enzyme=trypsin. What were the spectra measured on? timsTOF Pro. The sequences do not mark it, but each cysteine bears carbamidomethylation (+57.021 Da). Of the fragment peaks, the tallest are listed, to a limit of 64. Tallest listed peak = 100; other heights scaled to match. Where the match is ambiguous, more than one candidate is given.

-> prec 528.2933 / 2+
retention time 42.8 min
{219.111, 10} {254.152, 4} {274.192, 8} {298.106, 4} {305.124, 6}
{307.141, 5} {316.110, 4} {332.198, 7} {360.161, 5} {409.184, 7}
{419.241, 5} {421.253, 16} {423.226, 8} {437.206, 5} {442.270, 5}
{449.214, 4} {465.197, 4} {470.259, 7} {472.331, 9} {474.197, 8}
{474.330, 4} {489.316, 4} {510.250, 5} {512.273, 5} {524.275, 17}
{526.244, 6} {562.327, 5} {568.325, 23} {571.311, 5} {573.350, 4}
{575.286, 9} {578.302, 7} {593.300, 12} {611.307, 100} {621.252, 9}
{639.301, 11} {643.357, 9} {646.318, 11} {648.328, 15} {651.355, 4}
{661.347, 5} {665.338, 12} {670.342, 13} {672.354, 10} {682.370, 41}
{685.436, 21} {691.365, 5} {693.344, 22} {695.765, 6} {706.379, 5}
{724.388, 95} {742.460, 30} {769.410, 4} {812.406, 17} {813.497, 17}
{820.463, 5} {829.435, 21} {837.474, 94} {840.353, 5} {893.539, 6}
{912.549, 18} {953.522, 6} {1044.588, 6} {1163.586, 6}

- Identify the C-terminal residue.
  That is lysine (K).

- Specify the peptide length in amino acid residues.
  Residues: 9.

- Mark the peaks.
  y3 423.23; y4 524.28; y5 611.31; y6 724.39; y7 837.47; y7++ 419.24; b2 219.11; b3 332.20; y5-H2O 593.30; y6-H2O 706.38; int STFE 465.20

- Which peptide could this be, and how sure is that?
  AFLLSTFEK (prob. 99%)